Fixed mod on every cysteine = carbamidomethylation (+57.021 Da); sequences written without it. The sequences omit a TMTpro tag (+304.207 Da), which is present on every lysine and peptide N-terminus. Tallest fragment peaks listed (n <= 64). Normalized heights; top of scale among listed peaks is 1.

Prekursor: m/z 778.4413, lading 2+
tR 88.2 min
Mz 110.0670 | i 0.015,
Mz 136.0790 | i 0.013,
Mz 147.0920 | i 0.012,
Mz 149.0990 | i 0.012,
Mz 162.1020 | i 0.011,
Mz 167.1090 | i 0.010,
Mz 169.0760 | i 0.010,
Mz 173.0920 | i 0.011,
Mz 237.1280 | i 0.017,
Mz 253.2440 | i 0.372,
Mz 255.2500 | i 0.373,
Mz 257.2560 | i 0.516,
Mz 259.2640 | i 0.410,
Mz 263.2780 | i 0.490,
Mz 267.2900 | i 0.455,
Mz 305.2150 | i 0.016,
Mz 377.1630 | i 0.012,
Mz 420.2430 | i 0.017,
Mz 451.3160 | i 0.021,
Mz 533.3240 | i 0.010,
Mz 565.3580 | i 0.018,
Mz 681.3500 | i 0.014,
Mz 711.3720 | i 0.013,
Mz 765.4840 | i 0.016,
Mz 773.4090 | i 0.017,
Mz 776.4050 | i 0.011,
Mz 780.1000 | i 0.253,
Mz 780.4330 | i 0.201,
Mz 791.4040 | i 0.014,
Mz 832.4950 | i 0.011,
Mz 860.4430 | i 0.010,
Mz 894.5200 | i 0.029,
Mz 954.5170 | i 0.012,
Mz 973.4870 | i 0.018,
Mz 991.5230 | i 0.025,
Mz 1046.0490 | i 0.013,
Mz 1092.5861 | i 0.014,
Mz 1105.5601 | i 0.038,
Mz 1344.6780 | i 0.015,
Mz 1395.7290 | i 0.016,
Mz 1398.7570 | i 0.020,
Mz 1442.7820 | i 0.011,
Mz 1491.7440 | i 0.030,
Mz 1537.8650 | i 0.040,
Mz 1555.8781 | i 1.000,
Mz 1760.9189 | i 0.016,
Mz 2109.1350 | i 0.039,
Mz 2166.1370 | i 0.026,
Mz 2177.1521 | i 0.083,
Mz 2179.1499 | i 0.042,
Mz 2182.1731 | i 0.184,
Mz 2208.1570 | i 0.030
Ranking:
* DLEESINK, probable
Theoretical neutral mass: 1554.8750 Da
Error: -4.5 ppm
Bond coverage: 6 of 7
Measured neutral mass: 1554.868 Da
Peak annotations:
  1555.8781 precursor+
  1105.5601 b7+
  894.5200 y5+
  991.5230 b6+
  451.3160 y1+
  565.3580 y2+
  420.2430 b1+
  773.4090 b4-H2O+
  305.2150 tag ion
  765.4840 y4+
  791.4040 b4+
  533.3240 b2+
  860.4430 b5-H2O+

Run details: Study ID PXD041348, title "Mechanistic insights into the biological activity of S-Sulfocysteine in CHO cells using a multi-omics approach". Biological source: Cricetulus griseus. Conditions of this sample: run type: fraction series; strain: CHO-K1 GS; material: cells; extract: tryptic peptides, high pH reversed-phase fraction; fraction: fraction 1. Enzyme used for proteolysis: trypsin. The mass spectrometer used for acquisition was timsTOF Pro.